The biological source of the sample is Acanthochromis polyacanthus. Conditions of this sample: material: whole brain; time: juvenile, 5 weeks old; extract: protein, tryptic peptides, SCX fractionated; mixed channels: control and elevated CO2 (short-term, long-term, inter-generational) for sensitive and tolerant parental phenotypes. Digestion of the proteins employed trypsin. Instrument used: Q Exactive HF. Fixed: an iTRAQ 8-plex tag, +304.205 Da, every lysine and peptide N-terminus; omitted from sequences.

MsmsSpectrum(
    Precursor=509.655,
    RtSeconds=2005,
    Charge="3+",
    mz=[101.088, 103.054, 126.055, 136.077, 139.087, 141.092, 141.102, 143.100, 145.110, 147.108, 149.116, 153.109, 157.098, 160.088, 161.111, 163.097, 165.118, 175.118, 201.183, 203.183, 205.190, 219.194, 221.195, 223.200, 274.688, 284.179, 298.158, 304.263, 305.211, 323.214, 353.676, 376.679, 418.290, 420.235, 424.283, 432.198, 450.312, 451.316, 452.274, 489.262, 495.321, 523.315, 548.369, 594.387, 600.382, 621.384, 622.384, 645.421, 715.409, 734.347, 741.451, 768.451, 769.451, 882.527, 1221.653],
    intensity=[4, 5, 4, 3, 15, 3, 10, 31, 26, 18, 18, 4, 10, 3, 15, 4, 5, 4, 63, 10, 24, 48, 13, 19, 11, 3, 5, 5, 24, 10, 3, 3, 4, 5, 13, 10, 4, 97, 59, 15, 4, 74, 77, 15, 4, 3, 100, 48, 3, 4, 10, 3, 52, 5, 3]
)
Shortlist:
1. FAVFLPPK 0.99
Modified residues: only the fixed ones
Share of listed intensity explained: 51%
From protein: S-formylglutathione hydrolase (A0A3Q1EC95)
Position in protein: 32-39
Precursor neutral mass: 1525.943 Da
Order taken from the database: F1-A2
Fragment assignments:
- y2++, 274.688
- cleaved tag, 305.211
- y3++, 323.214
- a1, 424.283
- y1, 451.316
- a2, 495.321
- b2, 523.315
- y2, 548.369
- a3, 594.387
- b3, 622.384
- y3, 645.421
- b4, 769.451
- b5, 882.527